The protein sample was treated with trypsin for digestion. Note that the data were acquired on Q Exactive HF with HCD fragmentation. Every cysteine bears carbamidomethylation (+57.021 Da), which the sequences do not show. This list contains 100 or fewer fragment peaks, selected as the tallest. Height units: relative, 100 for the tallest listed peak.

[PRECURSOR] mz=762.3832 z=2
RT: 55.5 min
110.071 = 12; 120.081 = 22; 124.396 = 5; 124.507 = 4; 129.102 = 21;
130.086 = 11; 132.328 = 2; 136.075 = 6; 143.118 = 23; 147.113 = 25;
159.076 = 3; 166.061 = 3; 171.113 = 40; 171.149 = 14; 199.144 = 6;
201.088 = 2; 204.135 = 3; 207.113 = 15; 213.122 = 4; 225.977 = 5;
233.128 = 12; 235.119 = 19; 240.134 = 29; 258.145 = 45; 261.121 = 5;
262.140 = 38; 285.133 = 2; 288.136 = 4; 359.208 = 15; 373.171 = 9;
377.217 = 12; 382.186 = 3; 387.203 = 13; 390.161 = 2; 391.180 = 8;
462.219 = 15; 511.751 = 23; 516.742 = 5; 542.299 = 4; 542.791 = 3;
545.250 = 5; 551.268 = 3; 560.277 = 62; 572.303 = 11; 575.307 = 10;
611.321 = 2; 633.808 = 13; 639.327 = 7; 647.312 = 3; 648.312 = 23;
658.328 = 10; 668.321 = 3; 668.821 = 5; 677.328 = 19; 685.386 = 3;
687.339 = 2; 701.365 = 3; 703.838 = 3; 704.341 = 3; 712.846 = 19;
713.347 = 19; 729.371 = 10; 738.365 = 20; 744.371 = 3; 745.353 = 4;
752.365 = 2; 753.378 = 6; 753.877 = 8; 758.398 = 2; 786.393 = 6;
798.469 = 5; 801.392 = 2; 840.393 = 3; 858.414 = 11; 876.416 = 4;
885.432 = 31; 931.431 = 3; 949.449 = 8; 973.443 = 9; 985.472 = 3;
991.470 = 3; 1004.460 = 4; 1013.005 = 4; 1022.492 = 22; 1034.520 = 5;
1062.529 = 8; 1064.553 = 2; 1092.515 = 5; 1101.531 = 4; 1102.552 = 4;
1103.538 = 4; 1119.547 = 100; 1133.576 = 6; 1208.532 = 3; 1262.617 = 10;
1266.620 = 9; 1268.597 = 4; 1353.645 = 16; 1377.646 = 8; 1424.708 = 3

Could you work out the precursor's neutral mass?
The m/z less the proton mass (1.00728), all multiplied by 2, is 1522.752 Da.

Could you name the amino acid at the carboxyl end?
K, lysine.

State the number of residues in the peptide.
Residue count: 13.

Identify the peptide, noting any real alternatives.
VASFPHFYLAEDK
Est. probability: 0.99
Close rivals: none

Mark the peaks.
147.11 = y1, 262.14 = y2, 391.18 = y3, 462.22 = y4, 575.31 = y5, 738.37 = y6, 885.43 = y7, 1022.49 = y8, 511.75 = y8^2, 1119.55 = y9, 560.28 = y9^2, 1266.62 = y10, 633.81 = y10^2, 1353.65 = y11, 677.33 = y11^2, 712.85 = y12^2, 171.11 = b2, 258.15 = b3, 639.33 = b6, 786.39 = b7, 949.45 = b8, 1133.58 = b10, 1262.62 = b11, 1377.65 = b12, 129.10 = y1-18, 130.09 = y1-17, 373.17 = y3-18, 1101.53 = y9-18, 551.27 = y9-18^2, 668.32 = y11-18^2, 703.84 = y12-18^2, 240.13 = b3-18, 387.20 = b4-18, 143.12 = a2, 758.40 = a7, 753.38 = prec-18^2, 159.08 = internal-AS, 201.09 = internal-AE, 235.12 = internal-PH, 285.13 = internal-HF, 382.19 = internal-FPH, 545.25 = internal-PHFY, 729.37 = internal-PHFYLA, 110.07 = H immonium, 120.08 = F immonium, 136.08 = Y immonium, 668.82 = y11-18^2 M+1, 704.34 = y12-18^2 M+1, 713.35 = y12^2 M+1, 753.88 = prec-18^2 M+1

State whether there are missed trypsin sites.
No.